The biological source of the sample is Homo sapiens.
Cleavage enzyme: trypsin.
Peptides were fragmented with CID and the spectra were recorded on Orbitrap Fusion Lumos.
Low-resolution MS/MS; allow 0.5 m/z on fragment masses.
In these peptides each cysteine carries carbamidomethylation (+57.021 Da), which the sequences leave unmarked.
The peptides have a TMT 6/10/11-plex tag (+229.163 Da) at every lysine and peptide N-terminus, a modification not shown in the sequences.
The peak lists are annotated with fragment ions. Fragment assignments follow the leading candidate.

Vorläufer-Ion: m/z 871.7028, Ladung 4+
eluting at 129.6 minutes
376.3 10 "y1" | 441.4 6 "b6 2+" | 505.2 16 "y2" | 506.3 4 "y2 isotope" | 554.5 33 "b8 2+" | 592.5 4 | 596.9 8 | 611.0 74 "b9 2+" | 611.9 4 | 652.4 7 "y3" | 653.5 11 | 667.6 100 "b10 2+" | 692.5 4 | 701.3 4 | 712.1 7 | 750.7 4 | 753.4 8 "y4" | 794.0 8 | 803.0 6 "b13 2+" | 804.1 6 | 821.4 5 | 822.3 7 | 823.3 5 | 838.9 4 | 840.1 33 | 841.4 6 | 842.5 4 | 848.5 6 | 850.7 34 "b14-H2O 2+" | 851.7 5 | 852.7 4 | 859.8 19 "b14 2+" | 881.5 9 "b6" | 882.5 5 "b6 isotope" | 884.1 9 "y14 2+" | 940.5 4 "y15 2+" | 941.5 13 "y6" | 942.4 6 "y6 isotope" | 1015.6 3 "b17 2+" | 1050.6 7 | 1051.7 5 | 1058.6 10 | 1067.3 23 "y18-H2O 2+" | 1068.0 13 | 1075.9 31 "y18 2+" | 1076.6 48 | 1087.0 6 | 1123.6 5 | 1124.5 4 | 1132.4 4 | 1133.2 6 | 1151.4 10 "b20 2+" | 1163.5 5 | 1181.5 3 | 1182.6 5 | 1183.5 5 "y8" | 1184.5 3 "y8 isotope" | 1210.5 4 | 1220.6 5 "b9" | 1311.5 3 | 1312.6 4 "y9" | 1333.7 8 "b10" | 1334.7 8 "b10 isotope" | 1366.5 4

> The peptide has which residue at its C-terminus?
Residue: lysine (K).

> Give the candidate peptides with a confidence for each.
HFPVGNPEILPSSLPSQAAENQTSTM(ox)EK
Estimated confidence: 0.99
Competing matches: none

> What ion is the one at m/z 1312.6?
You are looking at y9 at m/z 1312.6, which corresponds to the last 9 residues (ENQTSTMEK), charge 1+.